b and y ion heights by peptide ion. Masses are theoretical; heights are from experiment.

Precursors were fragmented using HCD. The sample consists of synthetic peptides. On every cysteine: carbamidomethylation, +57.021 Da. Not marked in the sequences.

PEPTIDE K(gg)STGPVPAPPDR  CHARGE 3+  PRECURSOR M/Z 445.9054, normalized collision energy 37
175.119	65.0 = y_1
242.629	41.0 = y_4²⁺
290.146	5.0 = y_2
293.153	2.0 = b_5²⁺
326.674	5.0 = y_6²⁺
330.177	3.0 = b_2
387.199	36.0 = y_3
431.225	4.0 = b_3
475.259	2.0 = b_9²⁺
484.251	100.0 = y_4
488.246	74.0 = b_4
555.289	31.0 = y_5
585.299	8.0 = b_5
652.341	82.0 = y_6
684.367	21.0 = b_6

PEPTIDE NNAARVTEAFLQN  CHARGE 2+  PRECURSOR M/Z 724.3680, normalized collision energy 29
133.061	8.0 = y_1
229.093	11.0 = b_2
261.119	42.0 = y_2
300.130	6.0 = b_3
374.203	16.0 = y_3
428.717	7.0 = b_8²⁺
464.236	31.0 = b_9²⁺
527.268	4.0 = b_5
537.770	18.0 = b_10²⁺
626.337	9.0 = b_6
727.385	7.0 = b_7
856.427	28.0 = b_8
927.464	72.0 = b_9
1074.533	100.0 = b_10
1148.606	5.0 = y_10
1187.617	78.0 = b_11
1315.675	5.0 = b_12

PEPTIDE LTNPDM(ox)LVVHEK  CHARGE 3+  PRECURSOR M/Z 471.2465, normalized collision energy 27
147.113	4.0 = y_1
207.111	4.0 = y_3²⁺
215.139	20.0 = b_2
276.155	7.0 = y_2
329.182	3.0 = b_3
413.214	15.0 = y_3
436.239	5.0 = y_7²⁺
493.752	5.0 = y_8²⁺
512.283	25.0 = y_4
541.262	4.0 = b_5
542.279	100.0 = y_9²⁺
599.300	41.0 = y_10²⁺
611.351	18.0 = y_5
649.824	15.0 = y_11²⁺
688.297	6.0 = b_6
724.435	11.0 = y_6
801.381	3.0 = b_7
871.471	9.0 = y_7
986.498	7.0 = y_8
1083.550	12.0 = y_9

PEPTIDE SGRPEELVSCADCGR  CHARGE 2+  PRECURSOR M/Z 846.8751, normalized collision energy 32
145.061	3.0 = b_2
175.119	14.0 = y_1
232.140	4.0 = y_2
301.162	52.0 = b_3
392.171	100.0 = y_3
527.257	13.0 = b_5
656.300	11.0 = b_6
696.798	14.0 = y_12²⁺
738.266	6.0 = y_6
769.384	4.0 = b_7
825.298	26.0 = y_7
868.452	18.0 = b_8
924.366	13.0 = y_8
955.484	6.0 = b_9
1037.450	17.0 = y_9
1115.515	5.0 = b_10
1166.493	11.0 = y_10
1186.552	6.0 = b_11
1301.579	67.0 = b_12
1392.588	41.0 = y_12

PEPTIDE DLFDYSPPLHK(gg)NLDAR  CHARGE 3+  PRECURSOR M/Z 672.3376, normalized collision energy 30
175.119	3.0 = y_1
229.118	22.0 = b_2
246.156	27.0 = y_2
361.183	2.0 = y_3
376.187	3.0 = b_3
474.267	1.0 = y_4
484.257	3.0 = y_7²⁺
491.214	4.0 = b_4
540.799	2.0 = y_8²⁺
588.310	4.0 = y_5
589.325	10.0 = y_9²⁺
637.852	100.0 = y_10²⁺
681.368	31.0 = y_11²⁺
762.900	13.0 = y_12²⁺
820.413	30.0 = y_13²⁺
830.448	7.0 = y_6
885.428	3.0 = b_14²⁺
893.947	20.0 = y_14²⁺
967.507	7.0 = y_7
1080.591	2.0 = y_8
1177.644	10.0 = y_9
1274.696	6.0 = y_10
1361.728	1.0 = y_11

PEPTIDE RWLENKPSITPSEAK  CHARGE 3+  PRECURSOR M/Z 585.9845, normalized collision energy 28
147.113	2.0 = y_1
218.150	6.0 = y_2
456.272	3.0 = b_3
462.756	3.0 = b_7²⁺
465.251	13.0 = y_9²⁺
531.277	4.0 = y_5
585.314	10.0 = b_4
586.320	100.0 = y_11²⁺
632.325	3.0 = y_6
699.357	5.0 = b_5
745.409	2.0 = y_7
769.902	6.0 = b_13²⁺
805.420	2.0 = b_14²⁺
827.452	9.0 = b_6
832.441	3.0 = y_8
929.494	10.0 = y_9

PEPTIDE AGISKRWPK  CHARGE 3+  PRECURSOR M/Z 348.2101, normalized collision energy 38
129.066	13.0 = b_2
147.113	22.0 = y_1
244.166	33.0 = y_2
357.724	4.0 = y_5²⁺
401.240	14.0 = y_6²⁺
430.245	12.0 = y_3
457.782	3.0 = y_7²⁺
486.293	6.0 = y_8²⁺
586.346	29.0 = y_4
714.441	20.0 = y_5
801.473	100.0 = y_6

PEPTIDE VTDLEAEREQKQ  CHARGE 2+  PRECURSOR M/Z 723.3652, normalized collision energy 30
201.123	31.0 = b_2
316.150	59.0 = b_3
429.234	10.0 = b_4
444.730	10.0 = y_7²⁺
509.252	9.0 = y_8²⁺
558.277	12.0 = b_5
565.794	40.0 = y_9²⁺
623.307	45.0 = y_10²⁺
673.831	61.0 = y_11²⁺
688.374	27.0 = y_5
817.416	52.0 = y_6
888.453	100.0 = y_7
1017.496	63.0 = y_8
1130.580	15.0 = y_9
1245.607	33.0 = y_10
1346.655	5.0 = y_11

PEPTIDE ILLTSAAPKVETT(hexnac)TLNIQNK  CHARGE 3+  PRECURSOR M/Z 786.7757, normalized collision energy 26
147.113	3.0 = y_1
227.175	100.0 = b_2
261.156	21.0 = y_2
340.259	24.0 = b_3
389.214	26.0 = y_3
415.740	3.0 = y_7²⁺
441.307	17.0 = b_4
502.298	13.0 = y_4
528.339	3.0 = b_5
599.376	12.0 = b_6
616.341	32.0 = y_5
670.413	28.0 = b_7
729.425	23.0 = y_6
815.451	8.0 = b_14²⁺
830.473	21.0 = y_7
985.556	35.0 = b_17²⁺
994.630	9.0 = b_10
1010.034	11.0 = y_17²⁺
1049.586	3.0 = b_18²⁺
1066.576	19.0 = y_18²⁺
1123.672	11.0 = b_11